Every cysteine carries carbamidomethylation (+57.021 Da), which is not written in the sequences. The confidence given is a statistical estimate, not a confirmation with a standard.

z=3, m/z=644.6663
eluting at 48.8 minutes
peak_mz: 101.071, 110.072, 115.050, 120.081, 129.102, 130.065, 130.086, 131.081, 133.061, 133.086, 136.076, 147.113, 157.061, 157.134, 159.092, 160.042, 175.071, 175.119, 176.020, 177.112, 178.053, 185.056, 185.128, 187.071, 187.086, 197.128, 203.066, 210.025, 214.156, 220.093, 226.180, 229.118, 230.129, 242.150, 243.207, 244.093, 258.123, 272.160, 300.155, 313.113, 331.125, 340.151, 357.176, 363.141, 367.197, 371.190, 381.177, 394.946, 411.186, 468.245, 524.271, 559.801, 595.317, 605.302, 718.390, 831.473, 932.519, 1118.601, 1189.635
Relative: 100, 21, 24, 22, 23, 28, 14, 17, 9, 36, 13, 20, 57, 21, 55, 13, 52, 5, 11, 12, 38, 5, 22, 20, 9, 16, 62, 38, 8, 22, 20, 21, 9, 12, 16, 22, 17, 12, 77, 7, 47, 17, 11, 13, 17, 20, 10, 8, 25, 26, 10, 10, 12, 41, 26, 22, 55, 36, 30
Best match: SDQLDALAWTLLHTGYK, probability 99%
Modified residues: none
Calculated mass: 1930.9789 Da
Intensity explained: 56%
Measured neutral mass: 1930.977 Da
Fragment matches:
101.071,Imm-Q
110.072,Imm-H
129.102,y1-H2O
130.086,y1-NH3
136.076,Imm-Y
147.113,y1
159.092,Imm-W
175.071,a2
185.056,b2-H2O
203.066,b2
300.155,int LDA
313.113,b3-H2O
331.125,b3
357.176,int DQL
367.197,y3
371.190,int DALA
468.245,y4
559.801,y9(2+)
595.317,y10(2+)
605.302,y5
718.390,y6
831.473,y7
932.519,y8
1118.601,y9
1189.635,y10

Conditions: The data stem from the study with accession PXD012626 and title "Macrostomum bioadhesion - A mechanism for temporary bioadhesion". Biological source: Macrostomum lignano. Sample conditions: strain: DV1; material: adhesive footprints. The protease here was trypsin. The fragmentation method was HCD, and the measurements were made on Q Exactive.